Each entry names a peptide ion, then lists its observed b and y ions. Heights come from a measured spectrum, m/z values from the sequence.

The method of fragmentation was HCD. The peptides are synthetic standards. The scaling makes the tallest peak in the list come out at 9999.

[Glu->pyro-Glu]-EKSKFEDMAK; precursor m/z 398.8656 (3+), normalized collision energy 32
"147.113","9999" y1
"218.150","6401" y2
"228.134","900" b4^2
"240.134","5200" b2
"301.668","1500" b5^2
"327.166","2600" b3
"349.190","4599" y3
"366.190","900" b6^2
"423.703","5698" b7^2
"434.715","800" y7^2
"455.261","2199" b4
"464.217","5000" y4
"478.231","2199" y8^2
"489.223","500" b8^2
"593.260","5097" y5
"602.330","1100" b5
"731.372","1200" b6
"740.328","6098" y6
"846.399","3501" b7
"977.440","1000" b8

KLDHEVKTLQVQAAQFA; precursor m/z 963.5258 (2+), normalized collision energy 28
"237.123","800" y2
"242.186","200" b2
"357.213","1400" b3
"365.182","1400" y3
"436.219","200" y4
"476.267","200" b8^2
"494.272","1000" b4
"507.256","300" y5
"596.838","400" b10^2
"623.315","1200" b5
"635.315","800" y6
"646.372","1100" b11^2
"710.401","1800" b12^2
"722.383","3000" b6
"734.383","300" y7
"745.920","3899" b13^2
"781.438","4799" b14^2
"845.468","9999" b15^2
"850.478","1300" b7
"919.002","5698" b16^2
"951.526","700" b8
"1064.610","1200" b9
"1192.668","1300" b10
"1204.668","600" y11
"1291.737","1800" b11
"1419.795","700" b12
"1490.833","300" b13
"1561.870","200" b14

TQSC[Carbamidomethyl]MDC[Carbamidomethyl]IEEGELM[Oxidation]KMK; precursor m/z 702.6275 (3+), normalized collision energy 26
"147.113","200" y1
"230.114","3100" b2
"317.146","300" b3
"406.248","200" y3
"426.720","200" y7^2
"666.368","200" y5
"692.319","300" y11^2
"749.833","600" y12^2
"815.353","800" y13^2
"852.432","600" y7
"883.274","200" b7
"895.369","1200" y14^2
"938.885","9999" y15^2
"981.474","500" y8
"1110.517","400" y9

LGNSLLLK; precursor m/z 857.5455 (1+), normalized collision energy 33
"147.113","3501" y1
"171.113","700" b2
"260.197","3401" y2
"285.156","3200" b3
"372.188","7201" b4
"373.281","7597" y3
"485.272","9999" b5
"486.365","2099" y4
"573.397","2099" y5
"598.356","6298" b6
"687.440","800" y6
"711.440","1000" b7
"744.461","1600" y7

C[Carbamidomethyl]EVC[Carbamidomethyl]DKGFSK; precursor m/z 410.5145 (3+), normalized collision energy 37
"147.113","9999" y1
"234.145","5800" y2
"290.081","3300" b2
"381.213","2099" y3
"389.149","1300" b3
"421.197","2099" y7^2
"438.235","4699" y4
"566.330","2199" y5
"681.357","2300" y6
"841.387","1999" y7

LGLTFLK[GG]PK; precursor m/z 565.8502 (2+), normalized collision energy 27
"147.113","200" y1
"171.113","1500" b2
"244.166","4099" y2
"284.197","1999" b3
"373.732","300" y5^2
"385.245","1600" b4
"424.255","700" y6^2
"480.797","1200" y7^2
"486.303","4199" y3
"509.308","700" y8^2
"532.313","1200" b5
"599.388","5400" y4
"645.397","500" b6
"746.456","7597" y5
"847.504","9999" y6
"887.535","1899" b7
"960.588","1400" y7
"984.588","100" b8
"1017.609","3401" y8

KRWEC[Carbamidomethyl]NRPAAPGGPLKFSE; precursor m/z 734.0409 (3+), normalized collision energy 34
"148.060","1176" y1
"235.092","1765" y2
"285.203","353" b2
"382.161","471" y3
"501.766","353" y10^2
"510.256","1059" y4
"515.754","941" b7^2
"585.811","235" y12^2
"599.799","118" b9^2
"600.325","706" b4
"635.317","1647" b10^2
"683.844","235" b11^2
"712.354","941" b12^2
"740.865","9999" b13^2
"789.391","1765" b14^2
"845.933","8471" b15^2
"909.981","5057" b16^2
"931.488","235" y9

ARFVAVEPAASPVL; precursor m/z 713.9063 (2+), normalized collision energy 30
"132.102","100" y1
"231.170","1000" y2
"328.223","9999" y3
"387.219","200" b7^2
"415.255","2500" y4
"435.745","1000" b8^2
"471.264","800" b9^2
"474.282","600" b4
"486.292","200" y5
"506.782","500" b10^2
"545.319","600" b5
"550.298","1100" b11^2
"598.825","800" b12^2
"644.388","2900" b6
"648.359","400" b13^2
"654.382","1600" y7
"773.430","6098" b7
"783.425","400" y8
"870.483","200" b8
"941.520","1899" b9
"1012.557","3501" b10
"1099.589","8998" b11
"1295.711","300" b13

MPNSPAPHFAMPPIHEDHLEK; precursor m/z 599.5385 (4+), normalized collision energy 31
"147.113","4799" y1
"229.101","500" b2
"276.155","2700" y2
"389.239","500" y3
"416.692","1700" b8^2
"454.217","3601" y7^2
"490.226","700" b9^2
"525.745","3899" b10^2
"526.298","1600" y4
"567.612","500" y14^3
"591.265","2400" b11^2
"598.265","1400" b6
"607.812","9999" y10^2
"641.325","1300" y5
"655.993","2500" y17^3
"673.332","1800" y11^2
"685.004","3300" y18^3
"707.333","1200" b19^3
"708.851","600" y12^2
"723.018","2300" y19^3
"755.369","1999" y20^3
"770.368","3200" y6
"782.385","2500" y13^2
"850.914","1400" y14^2
"899.441","2600" y15^2
"907.427","3798" y7
"983.486","2099" y17^2
"1050.483","1899" b10
"1060.496","600" b19^2
"1117.564","1600" y9
"1214.616","2600" y10

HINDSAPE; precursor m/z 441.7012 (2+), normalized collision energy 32
"148.060","200" y1
"245.113","9999" y2
"251.150","1999" b2
"365.193","300" b3
"480.220","800" b4
"567.252","800" b5
"638.289","1500" b6

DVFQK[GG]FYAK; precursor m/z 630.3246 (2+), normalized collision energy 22
"147.113","900" y1
"215.103","1800" b2
"218.150","1100" y2
"362.171","800" b3
"381.213","1000" y3
"449.743","400" y6^2
"490.230","400" b4
"523.277","9999" y7^2
"528.282","1500" y4
"572.811","700" y8^2
"732.367","600" b5
"770.420","2099" y5
"879.436","400" b6
"898.478","1899" y6
"1042.499","500" b7
"1045.547","2199" y7
"1113.536","600" b8

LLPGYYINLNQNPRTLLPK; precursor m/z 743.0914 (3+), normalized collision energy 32
"147.113","900" y1
"227.175","1300" b2
"244.166","9999" y2
"357.250","800" y3
"412.771","200" y7^2
"469.793","200" y8^2
"533.822","200" y9^2
"571.381","100" y5
"590.844","1000" y10^2
"647.385","1000" y11^2
"704.407","3401" y12^2
"727.482","100" y6
"760.949","3601" y13^2
"824.535","1800" y7
"842.481","2900" y14^2
"879.470","1600" b15^2
"924.012","1600" y15^2
"936.012","200" b16^2
"938.578","1100" y8
"952.523","3000" y16^2
"1001.049","2300" y17^2
"1066.637","700" y9
"1180.680","1700" y10
"1293.764","700" y11
"1407.807","1500" y12
"1520.891","400" y13
"1757.933","300" b15

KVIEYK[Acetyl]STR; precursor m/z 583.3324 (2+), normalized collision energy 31
"175.119","300" y1
"228.171","800" b2
"276.167","100" y2
"341.255","500" b3
"363.199","500" y3
"469.751","200" y7^2
"470.297","200" b4
"533.304","700" y4
"696.367","2500" y5
"825.410","4099" y6
"938.494","9999" y7
"1037.563","3701" y8